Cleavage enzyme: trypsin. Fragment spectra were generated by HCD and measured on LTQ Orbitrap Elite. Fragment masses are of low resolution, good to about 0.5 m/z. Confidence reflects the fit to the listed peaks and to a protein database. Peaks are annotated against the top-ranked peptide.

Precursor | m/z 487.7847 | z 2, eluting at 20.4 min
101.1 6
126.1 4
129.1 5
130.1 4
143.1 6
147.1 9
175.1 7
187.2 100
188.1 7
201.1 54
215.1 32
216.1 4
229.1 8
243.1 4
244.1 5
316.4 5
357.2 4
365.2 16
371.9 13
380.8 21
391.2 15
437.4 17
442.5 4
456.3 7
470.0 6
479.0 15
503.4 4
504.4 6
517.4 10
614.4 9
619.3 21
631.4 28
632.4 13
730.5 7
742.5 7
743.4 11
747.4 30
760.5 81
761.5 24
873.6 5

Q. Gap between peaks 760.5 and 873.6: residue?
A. The residue mass of leucine or isoleucine (L/I) is 113.1, which matches the gap of 113.1.

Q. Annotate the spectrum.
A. 129.1 y1-H2O; 147.1 y1; 187.2 a2; 215.1 b2; 371.9 y6-H2O 2+; 380.8 y6 2+; 437.4 y7 2+; 479.0 p-H2O 2+; 517.4 y4; 614.4 y5-NH3; 631.4 y5; 632.4 y5 isotope; 742.5 y6-H2O; 743.4 y6-NH3; 760.5 y6; 761.5 y6 isotope; 873.6 y7

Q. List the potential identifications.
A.
#1 TLENTIRK	secure, 99%

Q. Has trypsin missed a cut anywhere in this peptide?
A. No cut occurred after R7, so the count is 1.

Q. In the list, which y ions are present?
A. y1, y4, y5, y6 and y7.

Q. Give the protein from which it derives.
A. Small ribosomal subunit protein bS20 (rpsT, B8I3I4, Ruminiclostridium cellulolyticum), residues 18 to 25.